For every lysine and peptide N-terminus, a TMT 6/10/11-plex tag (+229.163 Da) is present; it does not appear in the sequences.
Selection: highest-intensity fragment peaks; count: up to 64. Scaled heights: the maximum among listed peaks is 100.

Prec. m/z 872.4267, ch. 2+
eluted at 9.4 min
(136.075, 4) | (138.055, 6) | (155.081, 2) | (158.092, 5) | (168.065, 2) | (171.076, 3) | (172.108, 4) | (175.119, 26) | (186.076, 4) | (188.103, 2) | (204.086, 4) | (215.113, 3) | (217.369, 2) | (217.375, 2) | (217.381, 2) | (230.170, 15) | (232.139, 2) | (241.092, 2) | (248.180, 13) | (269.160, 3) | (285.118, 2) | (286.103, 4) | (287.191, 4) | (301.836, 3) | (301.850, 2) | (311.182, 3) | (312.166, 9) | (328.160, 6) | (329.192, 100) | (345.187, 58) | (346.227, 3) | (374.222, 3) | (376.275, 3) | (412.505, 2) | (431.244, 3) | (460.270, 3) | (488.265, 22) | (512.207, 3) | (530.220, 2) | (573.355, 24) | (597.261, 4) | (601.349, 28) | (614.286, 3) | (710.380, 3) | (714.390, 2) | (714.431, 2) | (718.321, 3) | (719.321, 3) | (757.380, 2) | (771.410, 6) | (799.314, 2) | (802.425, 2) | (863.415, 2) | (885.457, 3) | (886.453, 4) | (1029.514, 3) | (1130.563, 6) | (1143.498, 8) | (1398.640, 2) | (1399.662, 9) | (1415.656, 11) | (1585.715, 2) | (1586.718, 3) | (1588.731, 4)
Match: GSGGIP(ox)GNSGTP(ox)GDPGR
Probability: 0.70
Marked peaks:
int. PG	155.081
y1-NH3	158.092
int. P(ox)G	171.076
y1	175.119
y2-NH3	215.113
tag ion	230.170
y2	232.139
int. P(ox)GN	285.118
int. P(ox)GD	286.103
b1	287.191
y3-H2O	311.182
y3-NH3	312.166
y3	329.192
a2	346.227
b2	374.222
b3	431.244
a4	460.270
b4	488.265
int. P(ox)GNSGT	530.220
a5	573.355
y6-NH3	597.261
b5	601.349
y6	614.286
b6	714.390
b7	771.410
precursor-H2O^2+	863.415
b8	885.457
b10	1029.514
b11	1130.563
y12	1143.498
b14-NH3	1398.640
b14	1415.656

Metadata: The sample was prepared from Haliotis discus hannai. Experimental condition: run type: fraction series; material: cerebral ganglion; time of day: 00:00 (group D) and 12:00 (group L) mixed in TMT set. Cleavage enzyme: trypsin. Acquisition details: instrument LTQ FT, fragmentation HCD.